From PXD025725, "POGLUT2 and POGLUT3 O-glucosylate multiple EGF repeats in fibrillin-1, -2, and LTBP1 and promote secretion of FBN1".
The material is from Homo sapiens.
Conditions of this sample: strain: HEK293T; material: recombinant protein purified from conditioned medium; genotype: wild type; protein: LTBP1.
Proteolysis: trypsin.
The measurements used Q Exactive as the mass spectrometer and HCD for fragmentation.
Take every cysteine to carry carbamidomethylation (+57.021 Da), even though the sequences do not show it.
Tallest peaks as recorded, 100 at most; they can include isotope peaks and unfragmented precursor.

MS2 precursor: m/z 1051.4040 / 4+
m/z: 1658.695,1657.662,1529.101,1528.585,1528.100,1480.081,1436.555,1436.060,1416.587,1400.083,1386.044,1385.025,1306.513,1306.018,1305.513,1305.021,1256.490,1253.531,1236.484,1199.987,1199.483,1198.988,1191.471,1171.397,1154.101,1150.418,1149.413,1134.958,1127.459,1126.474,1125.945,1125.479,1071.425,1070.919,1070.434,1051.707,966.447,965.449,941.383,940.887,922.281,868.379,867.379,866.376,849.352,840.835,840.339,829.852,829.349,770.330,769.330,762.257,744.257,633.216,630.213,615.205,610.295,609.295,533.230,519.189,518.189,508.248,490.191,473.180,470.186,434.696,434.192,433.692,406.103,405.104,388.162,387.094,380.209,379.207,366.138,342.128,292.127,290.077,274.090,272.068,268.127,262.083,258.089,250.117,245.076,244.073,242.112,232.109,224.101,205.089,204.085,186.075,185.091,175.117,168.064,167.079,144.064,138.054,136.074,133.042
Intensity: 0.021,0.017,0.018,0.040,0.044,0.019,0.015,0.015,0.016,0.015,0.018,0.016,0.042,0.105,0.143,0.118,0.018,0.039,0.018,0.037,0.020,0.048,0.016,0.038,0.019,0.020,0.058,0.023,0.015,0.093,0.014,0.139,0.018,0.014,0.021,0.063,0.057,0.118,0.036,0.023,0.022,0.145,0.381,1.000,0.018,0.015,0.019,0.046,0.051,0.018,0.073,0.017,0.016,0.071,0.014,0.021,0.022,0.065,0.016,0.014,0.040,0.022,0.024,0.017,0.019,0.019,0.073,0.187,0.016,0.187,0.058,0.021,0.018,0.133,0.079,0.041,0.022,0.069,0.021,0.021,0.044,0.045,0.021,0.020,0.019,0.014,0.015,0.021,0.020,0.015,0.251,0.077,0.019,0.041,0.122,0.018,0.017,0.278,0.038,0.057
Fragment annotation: no ion series assigned
First choice: no confident match